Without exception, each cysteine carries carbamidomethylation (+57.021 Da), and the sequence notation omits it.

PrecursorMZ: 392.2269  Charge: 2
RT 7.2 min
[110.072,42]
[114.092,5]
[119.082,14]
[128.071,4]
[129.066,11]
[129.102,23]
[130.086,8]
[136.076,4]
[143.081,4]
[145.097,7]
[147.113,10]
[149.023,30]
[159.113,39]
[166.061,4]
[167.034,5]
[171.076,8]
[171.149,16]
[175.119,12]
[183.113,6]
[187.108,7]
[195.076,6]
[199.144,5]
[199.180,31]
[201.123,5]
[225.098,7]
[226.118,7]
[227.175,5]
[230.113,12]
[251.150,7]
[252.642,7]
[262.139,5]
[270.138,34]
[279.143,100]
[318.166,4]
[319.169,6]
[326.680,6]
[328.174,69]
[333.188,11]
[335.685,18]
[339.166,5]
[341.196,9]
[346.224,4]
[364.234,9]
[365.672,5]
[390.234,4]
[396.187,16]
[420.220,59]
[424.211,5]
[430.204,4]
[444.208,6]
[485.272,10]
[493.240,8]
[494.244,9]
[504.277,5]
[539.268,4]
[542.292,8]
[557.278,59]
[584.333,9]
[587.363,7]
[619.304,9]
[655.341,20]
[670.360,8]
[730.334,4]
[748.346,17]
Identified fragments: y1 = 175.119 | y3 = 333.188 | y4 = 420.220 | y5 = 557.278 | y5²⁺ = 279.143 | y6 = 670.360 | y6²⁺ = 335.685 | b2 = 227.175 | b3 = 364.234 | y5-H2O = 539.268 | y5-H2O²⁺ = 270.138 | y6-H2O²⁺ = 326.680 | b3-H2O = 346.224 | a2 = 199.180 | internal-HS = 225.098 | internal-LH = 251.150 | immonium H = 110.072
Ranked matches:
* LLHSGTR - very high, 99%
PTMs: none; Molecular formula: C33H58N12O10; Calculated monoisotopic mass: 782.4399 Da; Mass error: -0.8 ppm; Matched intensity: 46%; Bond coverage: 5 of 6; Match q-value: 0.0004; Protein: Ribosome production factor 2 homolog (A0A0F7SQP3); Protein positions: 219-225; Stretches of unproven order: G5-T6

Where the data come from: Species: Phaffia rhodozyma. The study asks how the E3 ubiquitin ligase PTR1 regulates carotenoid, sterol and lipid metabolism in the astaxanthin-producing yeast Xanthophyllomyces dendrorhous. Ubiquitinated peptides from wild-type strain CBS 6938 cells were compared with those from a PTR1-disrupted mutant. Experimental condition: strain: CBS 6938; material: cells; time: 12 h culture; extract: K-ε-GG ubiquitin remnant peptide enrichment. Protein digestion was performed with trypsin. MS2 spectra: HCD, acquired on Q Exactive HF-X.